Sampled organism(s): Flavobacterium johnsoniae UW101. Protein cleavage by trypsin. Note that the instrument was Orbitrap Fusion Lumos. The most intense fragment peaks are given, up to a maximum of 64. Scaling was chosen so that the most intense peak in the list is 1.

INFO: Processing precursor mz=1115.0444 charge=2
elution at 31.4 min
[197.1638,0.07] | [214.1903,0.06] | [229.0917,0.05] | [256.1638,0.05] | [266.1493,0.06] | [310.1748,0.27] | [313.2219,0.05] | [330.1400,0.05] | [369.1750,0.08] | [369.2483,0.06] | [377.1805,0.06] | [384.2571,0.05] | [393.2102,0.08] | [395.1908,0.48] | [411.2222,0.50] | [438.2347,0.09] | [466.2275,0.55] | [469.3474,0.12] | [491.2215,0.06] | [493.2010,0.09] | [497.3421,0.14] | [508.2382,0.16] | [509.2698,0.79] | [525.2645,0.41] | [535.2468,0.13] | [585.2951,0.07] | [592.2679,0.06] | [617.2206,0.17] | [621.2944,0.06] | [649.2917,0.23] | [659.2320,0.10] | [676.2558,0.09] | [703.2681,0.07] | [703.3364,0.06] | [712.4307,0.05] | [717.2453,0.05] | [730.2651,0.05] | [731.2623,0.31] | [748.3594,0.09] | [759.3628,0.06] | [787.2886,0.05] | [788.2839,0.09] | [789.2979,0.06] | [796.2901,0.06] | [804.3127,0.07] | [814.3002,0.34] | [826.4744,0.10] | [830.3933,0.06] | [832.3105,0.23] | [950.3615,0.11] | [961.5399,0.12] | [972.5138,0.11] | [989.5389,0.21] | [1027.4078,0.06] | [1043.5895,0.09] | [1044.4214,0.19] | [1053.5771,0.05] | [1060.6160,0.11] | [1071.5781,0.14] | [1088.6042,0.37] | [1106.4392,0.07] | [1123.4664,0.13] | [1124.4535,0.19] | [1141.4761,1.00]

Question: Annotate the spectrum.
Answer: y2 (310.1748); y3 (411.2222); y4 (525.2645); y5 (676.2558); y9 (1044.4214); y10 (1141.4761); b3 (313.2219); b4 (384.2571); b5 (497.3421); b7 (712.4307); b8 (826.4744); b9 (989.5389); b10 (1088.6042); y3-H2O (393.2102); y4-NH3 (508.2382); y5-NH3 (659.2320); y6-NH3 (730.2651); y9-NH3 (1027.4078); y10-H2O (1123.4664); y10-NH3 (1124.4535); b9-NH3 (972.5138); b10-NH3 (1071.5781); a2 (214.1903); a5 (469.3474); a9 (961.5399); a10 (1060.6160); internal-NN (229.0917); internal-IAA (256.1638); internal-PPA (266.1493); internal-TNN (330.1400); internal-PAEA (369.1750); internal-IAAL (369.2483); internal-NYV (377.1805); internal-PPAE (395.1908); internal-PPAEA (466.2275); internal-NNYV (491.2215); internal-TNNY (493.2010); internal-PPAEAC[+47.9847] (617.2206)

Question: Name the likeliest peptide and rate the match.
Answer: KIAALTNNYVPPAEAC[+47.9847]NTYK (90%)

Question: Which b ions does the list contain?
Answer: b3, b4, b5, b7, b8, b9 and b10.

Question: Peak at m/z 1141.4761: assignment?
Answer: m/z 1141.4761 = y10; the last 10 residues (PPAEACNTYK), charge 1+.

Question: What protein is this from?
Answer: Hemerythrin HHE cation binding domain protein (Fjoh_4057, A5FCK3), residues 185 to 204.